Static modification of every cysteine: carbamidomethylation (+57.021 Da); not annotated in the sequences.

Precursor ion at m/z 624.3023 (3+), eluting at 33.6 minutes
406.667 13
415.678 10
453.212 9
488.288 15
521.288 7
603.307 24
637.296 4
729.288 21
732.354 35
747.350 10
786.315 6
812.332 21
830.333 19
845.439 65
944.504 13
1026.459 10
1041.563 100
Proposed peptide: HSIDM(ox)ETPVLEDALER (99%)
Mods: oxidation on M5; Chemical formula: C78H127N21O30S; Monoisotopic mass: 1869.8778 Da; Precursor mass error: +3.9 ppm; Residues whose order the peaks leave open: H1-D4, M5-E6, A13-R16
Peak labels:
488.29,y4
603.31,y5
732.35,y6
845.44,y7
944.50,y8
1041.56,y9
521.29,y9++
453.21,b4
729.29,b6
830.33,b7
415.68,b7++
1026.46,b9
812.33,b7-H2O
406.67,b7-H2O++

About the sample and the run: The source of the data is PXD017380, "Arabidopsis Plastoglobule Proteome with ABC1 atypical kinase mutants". organism=Arabidopsis thaliana. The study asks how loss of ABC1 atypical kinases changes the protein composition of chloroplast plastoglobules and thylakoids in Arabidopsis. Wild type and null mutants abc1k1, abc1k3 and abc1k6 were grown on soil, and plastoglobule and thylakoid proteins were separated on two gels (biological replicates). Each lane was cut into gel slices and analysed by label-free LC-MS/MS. The sample: strain: Col-0; time: 2.5 weeks growth; medium: soil, 16 hour photoperiod. The peptides result from digestion with trypsin. The experiment used Q Exactive as its mass spectrometer.